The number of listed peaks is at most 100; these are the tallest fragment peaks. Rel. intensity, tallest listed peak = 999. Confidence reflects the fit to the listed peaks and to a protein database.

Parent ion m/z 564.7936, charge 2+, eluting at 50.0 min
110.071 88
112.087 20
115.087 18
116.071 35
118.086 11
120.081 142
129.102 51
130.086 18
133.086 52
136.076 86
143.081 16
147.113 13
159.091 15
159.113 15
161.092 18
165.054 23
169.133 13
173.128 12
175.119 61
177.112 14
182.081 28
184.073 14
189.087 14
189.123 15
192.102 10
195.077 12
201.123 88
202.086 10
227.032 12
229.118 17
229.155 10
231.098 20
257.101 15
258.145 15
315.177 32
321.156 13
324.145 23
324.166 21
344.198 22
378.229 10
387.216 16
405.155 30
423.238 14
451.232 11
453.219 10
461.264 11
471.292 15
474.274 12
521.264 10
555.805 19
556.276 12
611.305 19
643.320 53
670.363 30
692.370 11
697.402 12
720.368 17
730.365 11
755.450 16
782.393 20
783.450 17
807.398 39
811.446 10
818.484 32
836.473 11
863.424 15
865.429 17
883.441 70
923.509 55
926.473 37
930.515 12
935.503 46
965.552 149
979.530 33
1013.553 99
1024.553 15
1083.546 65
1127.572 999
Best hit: DLTRSFSFR (prob. 99%)
Theoretical neutral mass: 1127.5724 Da | Matched intensity: 20% | Cleavages seen: 6 of 8 | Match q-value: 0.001 | Source protein: GMP reductase 2 (GMPR2, Q9P2T1) | Position in protein: 31-39 | Precursor neutral mass: 1127.573 Da
Peak identities: y1 = 175.119; y5 = 643.320; y8 = 1013.553; b2 = 229.118; b6 = 720.368; b7 = 807.398; y6-NH3 = 782.393; y7-NH3 = 883.441; a2 = 201.123; a6 = 692.370; precursor-NH3++ = 556.276; R-NH3 immonium = 112.087; F immonium = 120.081

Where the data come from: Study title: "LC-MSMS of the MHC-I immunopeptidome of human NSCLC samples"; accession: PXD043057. Sample organism: Homo sapiens. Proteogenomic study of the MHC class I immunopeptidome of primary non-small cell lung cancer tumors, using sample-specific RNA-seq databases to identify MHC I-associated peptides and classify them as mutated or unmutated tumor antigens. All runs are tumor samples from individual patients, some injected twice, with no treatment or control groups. The sample: material: lung tumor tissue; clinical group: non-small cell lung carcinoma; extract: MHC class I immunoprecipitation (W6/32), eluted peptides. Enzyme field: none; sample not digested. Mass spectrometer: orbitrap.